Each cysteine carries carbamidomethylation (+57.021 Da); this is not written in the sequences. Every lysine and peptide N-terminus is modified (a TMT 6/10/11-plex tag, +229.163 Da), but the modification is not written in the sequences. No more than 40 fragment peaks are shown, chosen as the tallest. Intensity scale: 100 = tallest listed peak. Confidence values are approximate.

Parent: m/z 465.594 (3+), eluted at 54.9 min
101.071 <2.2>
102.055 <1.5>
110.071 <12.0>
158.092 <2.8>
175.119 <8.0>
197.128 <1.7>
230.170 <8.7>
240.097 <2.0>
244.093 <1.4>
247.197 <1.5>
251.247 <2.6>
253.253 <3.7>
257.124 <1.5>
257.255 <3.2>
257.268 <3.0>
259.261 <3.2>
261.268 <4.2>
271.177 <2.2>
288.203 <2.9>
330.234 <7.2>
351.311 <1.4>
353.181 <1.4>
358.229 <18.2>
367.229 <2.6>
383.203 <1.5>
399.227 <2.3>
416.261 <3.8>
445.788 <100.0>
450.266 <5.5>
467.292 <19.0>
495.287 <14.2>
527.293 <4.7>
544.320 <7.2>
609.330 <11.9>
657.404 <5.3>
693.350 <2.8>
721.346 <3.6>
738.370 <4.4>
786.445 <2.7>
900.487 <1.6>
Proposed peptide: QHNELQQLR
Est. probability: 0.99
Modified residues: only the fixed ones
Intensity explained: 51%
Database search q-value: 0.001
From protein: Atlastin (MGAL_10B030732, A0A8B6CTY3)
Taxon: Mytilus galloprovincialis
Observed mass: 1393.760 Da
Residues whose order the peaks leave open: none
Annotation:
101.071 <2.2> = imm(Q)
102.055 <1.5> = imm(E)
110.071 <12.0> = imm(H)
158.092 <2.8> = y1-NH3
175.119 <8.0> = y1
197.128 <1.7> = ?
230.170 <8.7> = intact tag
240.097 <2.0> = ?
244.093 <1.4> = internal-NE
247.197 <1.5> = ?
251.247 <2.6> = ?
253.253 <3.7> = ?
257.124 <1.5> = internal-QQ
257.255 <3.2> = ?
257.268 <3.0> = ?
259.261 <3.2> = ?
261.268 <4.2> = ?
271.177 <2.2> = y2-NH3
288.203 <2.9> = y2
330.234 <7.2> = a1
351.311 <1.4> = ?
353.181 <1.4> = ?
358.229 <18.2> = b1
367.229 <2.6> = ?
383.203 <1.5> = ?
399.227 <2.3> = ?
416.261 <3.8> = y3
445.788 <100.0> = ?
450.266 <5.5> = ?
467.292 <19.0> = a2
495.287 <14.2> = b2
527.293 <4.7> = y4-NH3
544.320 <7.2> = y4
609.330 <11.9> = b3
657.404 <5.3> = y5
693.350 <2.8> = ?
721.346 <3.6> = b4-NH3
738.370 <4.4> = b4
786.445 <2.7> = y6
900.487 <1.6> = y7

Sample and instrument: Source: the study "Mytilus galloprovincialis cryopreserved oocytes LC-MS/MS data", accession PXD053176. In terms of species, the sample is from Mytilus galloprovincialis. Experimental condition: material: oocytes; multiplexed conditions: seawater control, DMSO 1.5 M, ethylene glycol 1.5 M, each cryoprotectant with flash freezing or monitored slow freezing; fraction: 3. Protein digestion was performed with trypsin. The mass spectrometer was LTQ Orbitrap Elite.